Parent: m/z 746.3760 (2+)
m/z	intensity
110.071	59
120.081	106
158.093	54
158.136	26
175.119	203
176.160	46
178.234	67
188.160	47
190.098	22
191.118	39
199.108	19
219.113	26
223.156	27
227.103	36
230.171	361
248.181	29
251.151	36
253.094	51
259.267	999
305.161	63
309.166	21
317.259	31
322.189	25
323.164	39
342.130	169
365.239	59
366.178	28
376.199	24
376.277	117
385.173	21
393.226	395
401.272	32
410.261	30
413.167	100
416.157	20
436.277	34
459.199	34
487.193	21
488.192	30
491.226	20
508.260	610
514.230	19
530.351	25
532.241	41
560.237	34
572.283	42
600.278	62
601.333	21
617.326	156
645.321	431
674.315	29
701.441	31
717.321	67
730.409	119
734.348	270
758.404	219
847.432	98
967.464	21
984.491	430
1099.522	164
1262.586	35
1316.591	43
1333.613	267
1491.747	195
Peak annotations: 175.119 -> y1 +R | 322.189 -> y2 +F | 734.348 -> y6 | 847.432 -> y7 +L | 508.260 -> b2 +[+229.1629]-YD | 645.321 -> b3 +H | 758.404 -> b4 +L | 984.491 -> b6 +PE | 1099.522 -> b7 +D | 158.093 -> y1-NH3 | 305.161 -> y2-NH3 | 376.199 -> y3-NH3 | 491.226 -> y4-NH3 | 717.321 -> y6-NH3 | 967.464 -> y8-NH3 | 365.239 -> a1 | 617.326 -> a3 | 730.409 -> a4 | 1491.747 -> precursor | 191.118 -> internal AF-CO | 199.108 -> internal PE-CO | 219.113 -> internal AF | 223.156 -> internal HL-CO | 227.103 -> internal PE | 251.151 -> internal HL | 253.094 -> internal DH | 342.130 -> internal PED | 366.178 -> internal DHL | 413.167 -> internal PEDA | 560.237 -> internal PEDAF | 110.071 -> immonium H | 120.081 -> immonium F | 230.171 -> tag ion
ID: [+229.1629]-YDHLPEDAFR (prob. 0.99)
Monoisotopic mass: 1490.7357 Da
Precursor error: +1.2 ppm
Matched intensity: 62%
Protein: ATP synthase subunit beta (atpD, P37809)
Protein's organism: Bacillus subtilis
Order not shown by the fragments: Y1-D2, P5-E6

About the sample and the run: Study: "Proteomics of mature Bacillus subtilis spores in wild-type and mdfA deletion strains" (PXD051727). organism=Bacillus subtilis PY79. The sample: strain: PY79; material: mature spores; extract: high pH reversed-phase peptide fraction; fraction: 2. Proteolysis was carried out with trypsin. Instrument | Orbitrap Fusion.